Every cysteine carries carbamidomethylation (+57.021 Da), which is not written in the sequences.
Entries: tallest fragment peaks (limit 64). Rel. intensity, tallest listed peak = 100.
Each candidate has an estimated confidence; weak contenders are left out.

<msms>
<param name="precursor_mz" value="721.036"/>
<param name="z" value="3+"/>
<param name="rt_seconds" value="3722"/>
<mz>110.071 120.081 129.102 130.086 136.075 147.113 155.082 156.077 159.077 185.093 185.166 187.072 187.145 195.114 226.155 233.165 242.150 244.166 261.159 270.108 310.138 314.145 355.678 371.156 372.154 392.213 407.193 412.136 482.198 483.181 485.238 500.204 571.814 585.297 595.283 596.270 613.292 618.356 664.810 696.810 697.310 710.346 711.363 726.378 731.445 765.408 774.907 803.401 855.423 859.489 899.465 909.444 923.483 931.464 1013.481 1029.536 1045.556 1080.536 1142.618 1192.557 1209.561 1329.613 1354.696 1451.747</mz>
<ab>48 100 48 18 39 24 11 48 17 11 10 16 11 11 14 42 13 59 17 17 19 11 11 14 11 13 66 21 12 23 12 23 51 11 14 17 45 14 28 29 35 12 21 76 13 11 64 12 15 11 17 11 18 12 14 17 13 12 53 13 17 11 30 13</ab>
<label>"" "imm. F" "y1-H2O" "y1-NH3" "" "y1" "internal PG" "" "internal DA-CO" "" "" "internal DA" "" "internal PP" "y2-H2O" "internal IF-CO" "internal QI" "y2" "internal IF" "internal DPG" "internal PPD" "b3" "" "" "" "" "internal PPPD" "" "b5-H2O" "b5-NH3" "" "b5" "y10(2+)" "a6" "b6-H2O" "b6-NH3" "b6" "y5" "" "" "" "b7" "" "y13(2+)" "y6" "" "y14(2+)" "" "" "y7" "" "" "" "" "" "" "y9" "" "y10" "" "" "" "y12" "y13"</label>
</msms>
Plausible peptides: {"QGQDAIPPPDPGEQIFNLPK": "99%"}
Molecular formula: C97H149N25O31; Monoisotopic mass: 2160.0851 Da; Explained intensity: 65%; Bonds covered: 12 of 19; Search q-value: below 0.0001; Precursor neutral mass: 2160.086 Da; Residues the ladder does not order: Q1-Q3, D4-A5, P9-D10, G12-E13, F16-L18

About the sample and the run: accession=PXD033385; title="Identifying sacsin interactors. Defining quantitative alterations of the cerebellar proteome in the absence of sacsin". Species listed for the study: Homo sapiens and Mus musculus. The sample: strain: C57BL/6; material: cerebellum; genotype: Sacs knockout; extract: whole tissue lysate (8 M urea); method: Orbitrap Exploris 480. The digestion used trypsin. The method of fragmentation was HCD.